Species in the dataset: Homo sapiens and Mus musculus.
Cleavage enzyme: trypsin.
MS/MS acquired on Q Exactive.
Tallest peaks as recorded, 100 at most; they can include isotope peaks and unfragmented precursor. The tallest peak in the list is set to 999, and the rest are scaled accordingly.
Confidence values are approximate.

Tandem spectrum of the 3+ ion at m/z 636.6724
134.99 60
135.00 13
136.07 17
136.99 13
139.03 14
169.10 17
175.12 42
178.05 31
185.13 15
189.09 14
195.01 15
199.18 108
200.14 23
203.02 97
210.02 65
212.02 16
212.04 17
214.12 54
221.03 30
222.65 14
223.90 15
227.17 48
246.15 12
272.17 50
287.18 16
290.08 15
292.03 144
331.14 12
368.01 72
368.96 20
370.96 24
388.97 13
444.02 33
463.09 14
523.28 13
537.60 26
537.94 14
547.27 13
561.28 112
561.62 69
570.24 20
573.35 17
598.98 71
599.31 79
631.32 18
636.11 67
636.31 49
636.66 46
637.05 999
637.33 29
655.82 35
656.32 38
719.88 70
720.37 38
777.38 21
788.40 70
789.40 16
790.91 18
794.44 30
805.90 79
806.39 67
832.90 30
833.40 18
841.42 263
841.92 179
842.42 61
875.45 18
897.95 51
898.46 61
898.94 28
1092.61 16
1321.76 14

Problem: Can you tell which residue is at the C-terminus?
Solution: R, that is, arginine.

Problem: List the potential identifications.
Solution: {"ILAGDKNYITMDELRR": "99%"}

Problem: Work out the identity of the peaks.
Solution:
ion	m/z
Imm-Y	136.07
y1	175.12
a2	199.18
y3++	222.65
b2	227.17
y4++	287.18
y13+++	537.60
y13+++ isotope	537.94
y4	573.35
y15+++	598.98
y15+++ isotope	599.31
y10++	655.82
y10++ isotope	656.32
y11++	719.88
y12++	777.38
y13++	805.90
y14-NH3++	832.90
y14-NH3++ isotope	833.40
y14++	841.42
y14++ isotope	841.92
y14++ 2nd isotope	842.42
b8	875.45
y15++	897.95